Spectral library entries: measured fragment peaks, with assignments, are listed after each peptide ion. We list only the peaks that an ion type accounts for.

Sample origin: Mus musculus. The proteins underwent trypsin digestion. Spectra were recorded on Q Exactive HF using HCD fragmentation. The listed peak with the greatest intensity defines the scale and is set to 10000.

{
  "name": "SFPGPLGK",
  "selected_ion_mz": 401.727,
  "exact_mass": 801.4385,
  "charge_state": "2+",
  "ms2": [[120.08, 3513, "Imm-F"], [127.09, 332, "internal PG-CO"], [129.10, 1621, "y1-H2O"], [130.09, 662, "y1-NH3"], [143.12, 308, "internal LG-CO"], [147.11, 605, "y1"], [155.08, 1082, "internal PG"], [171.11, 140, "internal LG"], [183.15, 591, "internal PL-CO"], [186.12, 262, "y2-H2O"], [204.13, 1010, "y2"], [207.11, 10000, "a2"], [211.14, 374, "internal PL"], [235.11, 631, "b2"], [252.13, 631, "internal PGP"], [268.16, 348, "internal GPL"], [284.68, 902, "y6²⁺"], [317.22, 232, "y3"], [325.19, 170, "internal GPLG"], [365.22, 548, "internal PGPL"], [396.26, 168, "y4-H2O"], [414.27, 1541, "y4"], [422.24, 707, "internal PGPLG"], [471.29, 2003, "y5"], [568.34, 4075, "y6"]]
}
Certainty: secure

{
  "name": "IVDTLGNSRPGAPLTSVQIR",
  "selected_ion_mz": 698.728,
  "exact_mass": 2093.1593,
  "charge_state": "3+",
  "ms2": [[101.07, 2157, "Imm-Q"], [158.09, 814, "y1-NH3"], [175.12, 4123, "y1"], [185.16, 10000, "a2"], [213.16, 3721, "b2"], [226.12, 1812, "internal PGA"], [328.19, 1027, "b3"], [411.22, 1091, "b4-H2O"], [602.36, 686, "y5"], [703.40, 1591, "y6"], [776.93, 3889, "y15²⁺"], [833.47, 632, "y16²⁺"], [884.00, 1682, "y17²⁺"], [913.54, 1320, "y8"], [941.51, 4968, "y18²⁺"], [991.04, 639, "y19²⁺"], [991.55, 1334, "y19²⁺ isotope"], [1138.66, 2167, "y11"]]
}
Certainty: secure

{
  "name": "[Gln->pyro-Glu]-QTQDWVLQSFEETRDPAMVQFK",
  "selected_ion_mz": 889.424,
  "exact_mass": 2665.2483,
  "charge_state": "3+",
  "ms2": [[101.07, 4683, "Imm-Q"], [102.05, 1161, "Imm-E"], [104.05, 964, "Imm-M"], [120.08, 9014, "Imm-F"], [129.10, 6558, "y1-H2O"], [130.09, 2278, "y1-NH3"], [147.11, 2529, "y1"], [159.09, 6675, "Imm-W"], [185.09, 604, "a2"], [195.08, 761, "b2-H2O"], [198.09, 787, "internal QS-H2O"], [200.14, 535, "internal VQ-CO"], [213.09, 990, "b2"], [216.10, 1271, "internal QS"], [228.13, 2090, "internal VQ"], [242.15, 1178, "internal LQ"], [244.09, 2437, "internal QD"], [258.16, 609, "internal WV-CO"], [274.12, 763, "internal DW-CO"], [276.17, 668, "y2-H2O"], [286.15, 617, "internal WV"], [294.18, 3855, "y2"], [302.11, 1436, "internal DW"], [323.13, 3989, "b3-H2O"], [341.15, 2888, "b3"], [404.23, 609, "y3-H2O"], [405.21, 1743, "y3-NH3"], [422.24, 1736, "y3"], [428.17, 1017, "a4"], [456.17, 10000, "b4"], [521.31, 1910, "y4"], [614.25, 4739, "a5"], [642.25, 5278, "b5"], [741.31, 1406, "b6"], [820.43, 3062, "y7"], [906.93, 797, "y15²⁺"], [963.47, 3506, "y16²⁺"], [1013.01, 1171, "y17²⁺"]]
}
Certainty: secure